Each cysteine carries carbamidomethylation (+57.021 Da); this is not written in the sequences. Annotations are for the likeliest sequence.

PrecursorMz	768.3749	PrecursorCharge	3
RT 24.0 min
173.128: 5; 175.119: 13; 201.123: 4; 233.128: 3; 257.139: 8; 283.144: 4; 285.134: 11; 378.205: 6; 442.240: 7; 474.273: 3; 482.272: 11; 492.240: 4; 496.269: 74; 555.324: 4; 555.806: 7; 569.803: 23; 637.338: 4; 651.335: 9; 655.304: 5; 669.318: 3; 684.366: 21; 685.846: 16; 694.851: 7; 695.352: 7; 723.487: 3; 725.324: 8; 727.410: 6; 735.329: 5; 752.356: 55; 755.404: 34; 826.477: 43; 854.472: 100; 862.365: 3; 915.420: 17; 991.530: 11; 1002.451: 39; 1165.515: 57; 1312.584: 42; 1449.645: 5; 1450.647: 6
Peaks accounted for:
* 175.119 = y1 +R
* 492.240 = y4 +TSE
* 655.304 = y5 +Y
* 752.356 = y6 +P
* 915.420 = y7 +Y
* 1002.451 = y8 +S
* 1165.515 = y9 +Y
* 1312.584 = y10 +F
* 1449.645 = y11 +H
* 725.324 = y11(2+)
* 442.240 = b4
* 555.324 = b5 +I
* 684.366 = b6 +E
* 755.404 = b7 +A
* 378.205 = b7(2+)
* 854.472 = b8 +V
* 991.530 = b9 +H
* 496.269 = b9(2+)
* 569.803 = b10(2+) +F
* 651.335 = b11(2+) +Y
* 694.851 = b12(2+) +S
* 735.329 = y6-NH3
* 685.846 = b12-H2O(2+)
* 727.410 = a7
* 826.477 = a8
* 257.139 = internal HF-CO
* 285.134 = internal HF
* 695.352 = b12(2+) M+1
* 1450.647 = y11 M+1
Best candidate: RGVEIEAVHFYSYPYTSER, secure, 99%
Calculated mass: 2302.1018 Da
Precursor error: +0.4 ppm
Share of listed intensity explained: 93%
Backbone bonds with an ion: 13 of 18
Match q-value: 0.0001
Protein's organism: Acetivibrio thermocellus
Observed mass: 2302.103 Da
Order not shown by the fragments: R1-E4, T16-E18

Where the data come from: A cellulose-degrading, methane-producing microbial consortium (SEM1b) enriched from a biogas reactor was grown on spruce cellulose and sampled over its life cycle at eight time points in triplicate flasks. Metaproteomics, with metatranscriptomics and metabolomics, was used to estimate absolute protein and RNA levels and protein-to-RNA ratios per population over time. Recorded for this sample: organism: SEM1b microbial consortium (Ruminiclostridium thermocellum, Coprothermobacter proteolyticus, Methanothermobacter thermautotrophicus and others); material: cells from culture; medium: spruce cellulose medium; time: 13 h. Proteolysis: trypsin. Tandem mass spectra were obtained on Q Exactive by means of HCD fragmentation.